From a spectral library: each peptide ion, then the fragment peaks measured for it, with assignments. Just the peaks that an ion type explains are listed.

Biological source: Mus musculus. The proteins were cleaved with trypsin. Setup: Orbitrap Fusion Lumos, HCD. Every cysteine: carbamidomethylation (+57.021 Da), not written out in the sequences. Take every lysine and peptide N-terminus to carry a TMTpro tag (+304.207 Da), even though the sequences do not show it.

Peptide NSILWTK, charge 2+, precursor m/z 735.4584
305.215,59 whole tag
419.258,32 b1+
451.321,83 y1+
473.803,24 y5-H2O++
478.296,11 a2+
506.290,53 b2+
552.369,63 y2+
591.379,29 a3+
601.365,15 b3-H2O+
619.375,73 b3+
726.453,12 parent-H2O++
726.941,12 parent-NH3++
732.460,100 b4+
738.449,66 y3+
851.531,45 y4+
890.542,17 a5+
918.537,34 b5+
964.618,12 y5+
1019.586,23 b6+
1051.654,12 y6+
Estimated probability: 90%

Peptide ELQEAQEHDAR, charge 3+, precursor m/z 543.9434
101.071,27 immonium Q
102.055,25 immonium E
175.119,39 y1+
246.156,100 y2+
305.216,17 whole tag
361.184,24 y3+
434.258,94 b1+
498.242,43 y4+
547.342,100 b2+
627.285,47 y5+
675.401,65 b3+
738.321,21 y6-NH3+
755.346,33 y6+
804.444,39 b4+
826.383,41 y7+
875.486,17 b5+
955.425,35 y8+
Estimated probability: 99%

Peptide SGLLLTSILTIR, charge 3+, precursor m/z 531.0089
175.119,19 y1+
305.215,61 whole tag
449.267,19 b2+
502.335,32 y4+
534.356,27 a3+
562.353,97 b3+
615.419,21 y5+
675.437,100 b4+
702.451,52 y6+
803.498,63 y7+
916.586,20 y8+
Estimated probability: 99%

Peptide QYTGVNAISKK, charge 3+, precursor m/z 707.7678
305.215,66 whole tag
433.273,100 b1+
451.320,83 y1+
596.338,36 b2+
697.384,34 b3+
754.407,58 b4+
853.475,43 b5+
967.512,36 b6+
970.655,67 y3+
1038.555,45 b7+
1151.640,33 b8+
Estimated probability: 99%